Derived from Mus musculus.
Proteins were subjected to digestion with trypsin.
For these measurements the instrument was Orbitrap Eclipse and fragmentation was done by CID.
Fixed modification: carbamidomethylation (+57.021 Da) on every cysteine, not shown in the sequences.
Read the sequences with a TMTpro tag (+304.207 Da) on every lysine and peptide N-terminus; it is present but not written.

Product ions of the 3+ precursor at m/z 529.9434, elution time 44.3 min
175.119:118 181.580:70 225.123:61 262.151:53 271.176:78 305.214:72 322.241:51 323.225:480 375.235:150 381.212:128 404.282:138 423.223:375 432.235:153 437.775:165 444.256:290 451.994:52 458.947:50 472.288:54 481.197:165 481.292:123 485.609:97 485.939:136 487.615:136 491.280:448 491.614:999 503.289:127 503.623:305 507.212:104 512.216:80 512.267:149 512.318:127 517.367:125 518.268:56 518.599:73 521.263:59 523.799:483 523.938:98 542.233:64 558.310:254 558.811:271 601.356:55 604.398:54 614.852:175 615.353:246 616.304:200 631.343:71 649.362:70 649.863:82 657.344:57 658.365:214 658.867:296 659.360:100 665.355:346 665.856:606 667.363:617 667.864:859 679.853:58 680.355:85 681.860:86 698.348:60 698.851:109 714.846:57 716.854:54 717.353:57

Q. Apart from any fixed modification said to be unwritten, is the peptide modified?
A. Yes. The peptide carries the following: phosphorylation on S8.

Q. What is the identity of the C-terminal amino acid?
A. R, arginine.

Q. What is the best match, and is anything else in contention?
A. VLSNRGDS[+79.9663]LSR (confidence 99%)

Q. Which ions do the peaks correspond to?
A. {"y_1": 175.119, "y_2": 262.151, "y_3": 375.235, "y_4": 542.233, "b_1": 404.282, "b_2": 517.367, "b_3": 604.398, "b_5^2+": 437.775, "b_7^2+": 523.799, "y_4-H3PO4": 444.256, "y_6-H3PO4": 616.304, "b_8-H3PO4^2+": 558.310, "b_9-H3PO4^2+": 614.852, "b_10-H3PO4^2+": 658.365, "b_10-H2O^2+": 698.348, "parent-H2O^3+": 523.938, "tag ion": 305.214, "b_8-H3PO4^2+ isotope": 558.811, "b_9-H3PO4^2+ isotope": 615.353, "b_10-H3PO4^2+ isotope": 658.867}

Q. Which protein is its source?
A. Cdc42-interacting protein 4 (Trip10, Q8CJ53), residues 475 to 485.

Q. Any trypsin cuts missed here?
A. 1, on the C-terminal side of R5.

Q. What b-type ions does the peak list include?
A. b1, b2, b3, b5 and b7.